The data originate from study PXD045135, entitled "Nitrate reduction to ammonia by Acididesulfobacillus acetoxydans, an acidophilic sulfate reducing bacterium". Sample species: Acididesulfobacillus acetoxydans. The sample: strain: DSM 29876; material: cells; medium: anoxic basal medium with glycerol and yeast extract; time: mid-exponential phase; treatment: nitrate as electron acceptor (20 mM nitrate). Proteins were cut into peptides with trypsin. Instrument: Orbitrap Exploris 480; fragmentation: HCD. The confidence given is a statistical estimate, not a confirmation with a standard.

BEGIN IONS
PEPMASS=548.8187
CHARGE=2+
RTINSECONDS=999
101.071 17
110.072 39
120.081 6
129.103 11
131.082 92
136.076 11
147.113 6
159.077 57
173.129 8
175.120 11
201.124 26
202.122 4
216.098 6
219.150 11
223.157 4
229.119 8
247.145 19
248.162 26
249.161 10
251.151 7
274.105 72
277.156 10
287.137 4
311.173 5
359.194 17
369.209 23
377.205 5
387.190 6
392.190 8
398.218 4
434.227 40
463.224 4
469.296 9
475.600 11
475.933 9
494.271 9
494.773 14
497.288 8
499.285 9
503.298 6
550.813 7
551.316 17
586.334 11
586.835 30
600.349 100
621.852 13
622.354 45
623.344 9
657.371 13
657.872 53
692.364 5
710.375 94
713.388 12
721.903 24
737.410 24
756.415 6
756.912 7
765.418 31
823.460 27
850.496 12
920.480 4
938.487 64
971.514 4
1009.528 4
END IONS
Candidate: VFIHPSLAGR (99%)
Mods: none | Elemental formula: C51H81N15O12 | Theoretical neutral mass: 1095.6189 Da | Precursor error: +3.6 ppm | Share of listed intensity explained: 22% | Cleavages seen: 6 of 9 | Protein: Molybdopterin oxidoreductase Fe4S4 domain protein (DEACI_0402, A0A8S0Y1P8) | Protein positions: 581-590 | Organism: Acididesulfobacillus acetoxydans | Measured neutral mass: 1095.623 Da
Annotation: 175.120: y1 | 503.298: y5 | 600.349: y6 | 737.410: y7 | 369.209: y7++ | 850.496: y8 | 499.285: y9++ | 247.145: b2 | 497.288: b4 | 219.150: a2 | 469.296: a4 | 398.218: internal-FIH | 110.072: Imm-H | 120.081: Imm-F
Probably mixed in: SADIYLGETK, 2+, precursor 548.78. Ions: 147.113: y1 | 159.077: b2 | 248.162: y2 | 274.105: b3 | 377.205: y3 | 387.190: b4 | 434.227: y4 | 710.375: y6 | 823.460: y7 | 938.487: y8 | 1009.528: y9